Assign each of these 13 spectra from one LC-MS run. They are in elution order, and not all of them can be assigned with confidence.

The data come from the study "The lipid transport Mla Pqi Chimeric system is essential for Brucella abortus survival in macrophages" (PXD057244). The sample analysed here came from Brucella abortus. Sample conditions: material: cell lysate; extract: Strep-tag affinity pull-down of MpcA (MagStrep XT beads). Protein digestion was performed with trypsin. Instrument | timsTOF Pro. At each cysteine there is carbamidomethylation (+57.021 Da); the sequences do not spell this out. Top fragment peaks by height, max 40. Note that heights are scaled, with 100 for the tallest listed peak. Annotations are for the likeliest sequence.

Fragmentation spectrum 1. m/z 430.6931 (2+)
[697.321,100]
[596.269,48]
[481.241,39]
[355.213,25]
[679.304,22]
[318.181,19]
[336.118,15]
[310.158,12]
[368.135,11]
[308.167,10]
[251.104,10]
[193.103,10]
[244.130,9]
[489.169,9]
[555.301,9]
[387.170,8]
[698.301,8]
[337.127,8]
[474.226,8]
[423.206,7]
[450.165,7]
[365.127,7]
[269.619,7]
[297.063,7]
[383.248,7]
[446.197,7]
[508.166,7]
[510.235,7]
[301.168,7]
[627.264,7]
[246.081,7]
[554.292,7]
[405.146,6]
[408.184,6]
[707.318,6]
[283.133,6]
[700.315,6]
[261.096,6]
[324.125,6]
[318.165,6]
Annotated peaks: [(244.130, "y2-NH3"), (318.181, "y3"), (336.118, "int(DYG)"), (450.165, "int(DYGN)"), (481.241, "y4"), (596.269, "y5"), (679.304, "y6-H2O"), (697.321, "y6")]
Proposed sequence: YTDYGNK, 99%
Theoretical neutral mass: 859.3712 Da
From protein: Outer membrane protein, hypothetical (BruAb1_0116, F8WJU4)

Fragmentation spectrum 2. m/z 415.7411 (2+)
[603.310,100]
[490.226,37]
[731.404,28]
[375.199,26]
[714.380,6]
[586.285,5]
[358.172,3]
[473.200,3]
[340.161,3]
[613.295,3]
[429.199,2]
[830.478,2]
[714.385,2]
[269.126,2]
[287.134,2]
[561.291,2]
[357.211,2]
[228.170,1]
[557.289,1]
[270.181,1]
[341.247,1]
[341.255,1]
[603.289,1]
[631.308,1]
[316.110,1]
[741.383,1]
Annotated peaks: [(228.170, "b2"), (287.134, "y2-NH3"), (341.255, "b3"), (357.211, "int(KLD)"), (358.172, "y3-NH3"), (375.199, "y3"), (429.199, "int(LDAE)"), (473.200, "y4-NH3"), (490.226, "y4"), (586.285, "y5-NH3"), (603.310, "y5"), (714.380, "y6-NH3"), (731.404, "y6"), (830.478, "precursor")]
Proposed sequence: VKLDAER, 99%
Theoretical neutral mass: 829.4658 Da
From protein: Small ribosomal subunit protein bS16 (rpsP, Q57B65)

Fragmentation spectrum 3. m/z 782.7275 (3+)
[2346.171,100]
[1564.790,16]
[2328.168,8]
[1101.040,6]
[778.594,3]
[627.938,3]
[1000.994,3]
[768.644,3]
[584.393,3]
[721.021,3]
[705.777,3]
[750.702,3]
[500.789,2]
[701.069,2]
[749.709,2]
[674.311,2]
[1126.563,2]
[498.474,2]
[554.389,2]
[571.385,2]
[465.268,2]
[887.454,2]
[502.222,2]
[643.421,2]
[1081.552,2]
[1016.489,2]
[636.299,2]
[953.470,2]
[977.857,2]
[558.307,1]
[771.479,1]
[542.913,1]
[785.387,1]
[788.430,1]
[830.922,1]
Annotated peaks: [(465.268, "y9++"), (500.789, "y10++"), (558.307, "y11++"), (571.385, "y5"), (749.709, "y21+++"), (771.479, "y7"), (887.454, "y17++"), (1016.489, "y19++"), (2346.171, "precursor")]
Proposed sequence: VSKEELTAEDEDAASEAKPAKK, 90%
Theoretical neutral mass: 2345.1598 Da
From protein: Trigger factor (tig, Q57DK9)

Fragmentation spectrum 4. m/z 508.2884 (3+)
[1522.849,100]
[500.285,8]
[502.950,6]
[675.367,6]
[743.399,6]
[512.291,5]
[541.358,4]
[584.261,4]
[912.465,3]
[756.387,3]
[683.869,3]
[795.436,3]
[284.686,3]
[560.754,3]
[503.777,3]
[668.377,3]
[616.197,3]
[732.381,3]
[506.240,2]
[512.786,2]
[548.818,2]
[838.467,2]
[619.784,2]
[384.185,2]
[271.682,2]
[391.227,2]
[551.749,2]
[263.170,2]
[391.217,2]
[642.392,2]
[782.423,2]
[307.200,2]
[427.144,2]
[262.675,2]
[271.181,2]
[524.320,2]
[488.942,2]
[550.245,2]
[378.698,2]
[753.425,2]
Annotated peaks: [(262.675, "y4-NH3++"), (271.181, "y4++"), (391.217, "y7-NH3++"), (500.285, "b4"), (503.777, "y10-NH3++"), (512.291, "y10++"), (524.320, "y4-NH3"), (541.358, "y4"), (668.377, "b6"), (675.367, "y13-NH3++"), (683.869, "y13++"), (782.423, "b8"), (838.467, "y8-NH3"), (1522.849, "precursor")]
Proposed sequence: RTEIPAGGEAPIRR, 90%
Theoretical neutral mass: 1521.8376 Da
From protein: UvrABC system protein B (uvrB, Q57C02)

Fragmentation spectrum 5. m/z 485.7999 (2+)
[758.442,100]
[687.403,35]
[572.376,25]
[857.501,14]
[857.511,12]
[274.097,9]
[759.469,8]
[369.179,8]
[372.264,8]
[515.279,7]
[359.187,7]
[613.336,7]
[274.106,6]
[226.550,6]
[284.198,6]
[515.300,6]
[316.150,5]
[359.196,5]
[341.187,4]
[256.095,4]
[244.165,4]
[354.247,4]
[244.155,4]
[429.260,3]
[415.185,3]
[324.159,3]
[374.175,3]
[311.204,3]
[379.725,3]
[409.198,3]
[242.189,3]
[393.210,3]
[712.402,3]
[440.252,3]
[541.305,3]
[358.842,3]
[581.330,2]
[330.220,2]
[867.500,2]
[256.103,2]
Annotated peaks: [(242.189, "int(LK)"), (244.165, "y2"), (256.095, "int(ADS-H2O)"), (274.106, "int(ADS)"), (284.198, "b3"), (316.150, "int(DSL)"), (372.264, "y3"), (379.725, "y7++"), (429.260, "y8++"), (572.376, "y5"), (581.330, "b6-H2O"), (687.403, "y6"), (758.442, "y7"), (857.511, "y8")]
Proposed sequence: LVADSLKPK, 99%
Theoretical neutral mass: 969.5859 Da
From protein: Phage-related protein (BruAb1_1862, Q57B10)

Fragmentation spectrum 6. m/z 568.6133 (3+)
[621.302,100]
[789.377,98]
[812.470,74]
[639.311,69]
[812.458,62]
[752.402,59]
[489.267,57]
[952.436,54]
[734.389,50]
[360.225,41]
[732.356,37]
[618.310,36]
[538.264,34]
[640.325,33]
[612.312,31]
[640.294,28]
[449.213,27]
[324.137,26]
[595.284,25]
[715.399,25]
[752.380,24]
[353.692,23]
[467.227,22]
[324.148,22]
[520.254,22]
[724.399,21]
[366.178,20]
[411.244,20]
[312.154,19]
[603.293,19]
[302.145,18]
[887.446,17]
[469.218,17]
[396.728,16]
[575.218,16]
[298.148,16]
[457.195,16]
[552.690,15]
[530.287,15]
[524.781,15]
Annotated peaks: [(360.225, "y4"), (366.178, "b3"), (449.213, "b4-H2O"), (467.227, "b4"), (489.267, "y5"), (520.254, "b5-H2O"), (538.264, "b5"), (618.310, "y6"), (621.302, "b6-H2O"), (639.311, "b6"), (724.399, "a7"), (732.356, "y7"), (734.389, "b7-H2O"), (752.402, "b7"), (789.377, "y8"), (952.436, "y9")]
Proposed sequence: HIDTATIYGNEEGVGK, 99%
Theoretical neutral mass: 1702.8162 Da
From protein: Oxidoreductase, aldo/keto reductase family (BruAb2_0178, Q579R2)

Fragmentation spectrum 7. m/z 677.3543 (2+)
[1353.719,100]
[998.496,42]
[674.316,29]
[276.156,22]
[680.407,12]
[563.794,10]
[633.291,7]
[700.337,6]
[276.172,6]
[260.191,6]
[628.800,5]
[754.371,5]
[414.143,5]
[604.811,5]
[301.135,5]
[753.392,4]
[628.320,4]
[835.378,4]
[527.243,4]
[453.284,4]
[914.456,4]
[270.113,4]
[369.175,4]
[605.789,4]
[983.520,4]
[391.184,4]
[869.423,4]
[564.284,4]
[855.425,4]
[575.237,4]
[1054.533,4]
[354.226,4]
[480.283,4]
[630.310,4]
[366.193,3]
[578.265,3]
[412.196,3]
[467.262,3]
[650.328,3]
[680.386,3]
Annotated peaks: [(276.156, "y2"), (391.184, "y3"), (412.196, "int(QPW)"), (453.284, "b5"), (563.794, "y9++"), (674.316, "y5"), (680.407, "b7"), (998.496, "y8"), (1353.719, "precursor")]
Proposed sequence: GGLKPVQPWDEK, 90%
Theoretical neutral mass: 1352.7089 Da
From protein: enoyl-CoA hydratase (fadB, Q578S1)

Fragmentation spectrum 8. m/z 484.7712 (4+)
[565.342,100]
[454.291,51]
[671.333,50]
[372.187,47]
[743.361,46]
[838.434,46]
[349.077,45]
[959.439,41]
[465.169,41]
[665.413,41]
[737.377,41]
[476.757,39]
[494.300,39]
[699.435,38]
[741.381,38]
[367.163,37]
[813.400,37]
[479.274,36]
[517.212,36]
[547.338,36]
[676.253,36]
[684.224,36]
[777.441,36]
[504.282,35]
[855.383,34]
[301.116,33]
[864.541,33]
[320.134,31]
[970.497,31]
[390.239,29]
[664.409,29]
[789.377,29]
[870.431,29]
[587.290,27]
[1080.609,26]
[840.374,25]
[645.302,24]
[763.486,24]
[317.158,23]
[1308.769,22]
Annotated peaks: [(301.116, "int(NAD)"), (372.187, "int(ADGK)"), (494.300, "y4"), (565.342, "y5"), (587.290, "b12++"), (664.409, "y6"), (763.486, "y7"), (838.434, "b9-H2O"), (864.541, "y8"), (1080.609, "y10")]
Proposed sequence: LSANADGKVSETVVAPHLK, 90%
Theoretical neutral mass: 1935.0425 Da
From protein: Superoxide dismutase [Cu-Zn] (sodC, P15453)

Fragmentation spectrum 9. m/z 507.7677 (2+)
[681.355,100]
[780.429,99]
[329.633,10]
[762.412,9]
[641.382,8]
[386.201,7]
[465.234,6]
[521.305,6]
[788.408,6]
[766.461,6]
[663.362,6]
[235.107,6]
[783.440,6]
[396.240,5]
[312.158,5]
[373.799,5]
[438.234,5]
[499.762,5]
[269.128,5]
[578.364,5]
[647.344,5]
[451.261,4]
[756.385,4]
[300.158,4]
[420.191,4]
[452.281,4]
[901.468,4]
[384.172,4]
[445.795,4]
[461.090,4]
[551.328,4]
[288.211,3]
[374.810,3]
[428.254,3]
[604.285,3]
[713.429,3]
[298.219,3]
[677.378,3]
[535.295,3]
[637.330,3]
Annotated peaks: [(235.107, "b2"), (451.261, "y3"), (535.295, "y4-NH3"), (681.355, "y5"), (762.412, "y6-H2O"), (780.429, "y6")]
Proposed sequence: AYVETYLR, 80%

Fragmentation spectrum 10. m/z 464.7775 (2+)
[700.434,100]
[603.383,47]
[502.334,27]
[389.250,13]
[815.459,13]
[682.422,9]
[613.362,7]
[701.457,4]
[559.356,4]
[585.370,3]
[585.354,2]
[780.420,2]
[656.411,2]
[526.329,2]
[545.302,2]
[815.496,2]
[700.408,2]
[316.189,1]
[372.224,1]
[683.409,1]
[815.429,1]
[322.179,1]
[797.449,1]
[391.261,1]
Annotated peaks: [(372.224, "y3-NH3"), (389.250, "y3"), (502.334, "y4"), (585.370, "y5-H2O"), (603.383, "y5"), (682.422, "y6-H2O"), (683.409, "y6-NH3"), (700.434, "y6"), (797.449, "y7-H2O"), (815.459, "y7")]
Proposed sequence: IDPTLTLR, 99%
Theoretical neutral mass: 927.5389 Da
From protein: Succinate dehydrogenase iron-sulfur subunit (sdhB, Q57AZ5)

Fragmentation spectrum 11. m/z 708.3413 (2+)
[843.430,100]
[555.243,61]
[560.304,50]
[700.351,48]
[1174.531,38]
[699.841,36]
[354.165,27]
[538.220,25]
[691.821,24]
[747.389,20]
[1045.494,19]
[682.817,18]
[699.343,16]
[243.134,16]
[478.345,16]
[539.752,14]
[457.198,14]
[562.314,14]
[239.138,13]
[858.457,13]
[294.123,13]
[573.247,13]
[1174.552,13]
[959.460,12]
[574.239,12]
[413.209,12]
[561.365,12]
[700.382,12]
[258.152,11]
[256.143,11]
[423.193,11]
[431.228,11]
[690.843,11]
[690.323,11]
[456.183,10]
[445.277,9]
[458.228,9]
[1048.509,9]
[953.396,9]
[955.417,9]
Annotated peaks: [(243.134, "int(LE)"), (354.165, "b3-NH3"), (413.209, "y8-H2O++"), (445.277, "y5"), (458.228, "b4"), (555.243, "b5-H2O"), (560.304, "y6"), (573.247, "b5"), (699.343, "precursor-H2O++"), (699.841, "precursor-NH3++"), (843.430, "y8"), (953.396, "b8-H2O"), (1045.494, "y10"), (1174.531, "y11")]
Proposed sequence: QLESDPWDGIGAK, 99%
Theoretical neutral mass: 1414.6729 Da
From protein: 30S ribosomal protein S1 (rpsA, Q57FY6)

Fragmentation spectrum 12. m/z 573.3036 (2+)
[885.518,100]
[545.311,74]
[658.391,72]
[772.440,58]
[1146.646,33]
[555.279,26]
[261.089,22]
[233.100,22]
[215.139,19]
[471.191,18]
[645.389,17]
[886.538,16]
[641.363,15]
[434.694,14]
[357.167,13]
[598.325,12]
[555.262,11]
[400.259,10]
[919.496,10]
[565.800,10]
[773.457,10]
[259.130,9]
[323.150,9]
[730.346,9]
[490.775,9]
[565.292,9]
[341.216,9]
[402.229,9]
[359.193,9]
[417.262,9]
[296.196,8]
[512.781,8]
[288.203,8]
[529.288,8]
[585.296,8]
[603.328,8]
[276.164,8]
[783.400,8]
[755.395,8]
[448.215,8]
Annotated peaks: [(261.089, "b2"), (288.203, "y2"), (471.191, "b4-NH3"), (545.311, "y4"), (641.363, "y5-NH3"), (658.391, "y5"), (730.346, "b6"), (755.395, "y6-NH3"), (772.440, "y6"), (885.518, "y7")]
Proposed sequence: MELNIEQLR, 99%
Theoretical neutral mass: 1144.5910 Da
From protein: FAS1-like dehydratase domain-containing protein (BruAb2_0162, Q579S8)

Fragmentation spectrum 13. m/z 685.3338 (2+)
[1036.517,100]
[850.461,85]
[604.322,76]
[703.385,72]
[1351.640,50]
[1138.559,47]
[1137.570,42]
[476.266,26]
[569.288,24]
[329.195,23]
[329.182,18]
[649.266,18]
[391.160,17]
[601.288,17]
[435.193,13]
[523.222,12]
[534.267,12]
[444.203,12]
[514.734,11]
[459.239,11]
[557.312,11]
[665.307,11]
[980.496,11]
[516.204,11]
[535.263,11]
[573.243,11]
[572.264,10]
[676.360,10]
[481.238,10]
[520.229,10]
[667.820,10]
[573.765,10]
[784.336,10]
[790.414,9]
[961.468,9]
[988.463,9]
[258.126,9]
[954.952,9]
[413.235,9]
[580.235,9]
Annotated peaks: [(329.195, "y3"), (391.160, "b4"), (459.239, "y4-NH3"), (476.266, "y4"), (569.288, "y10++"), (604.322, "y5"), (649.266, "b6-H2O"), (703.385, "y6"), (850.461, "y7"), (1036.517, "y9"), (1137.570, "y10")]
Proposed sequence: TMTGEFVQFGPR, 99%
Theoretical neutral mass: 1368.6496 Da
From protein: Outer membrane lipoprotein carrier protein LolA (BruAb1_1978, Q57AQ2)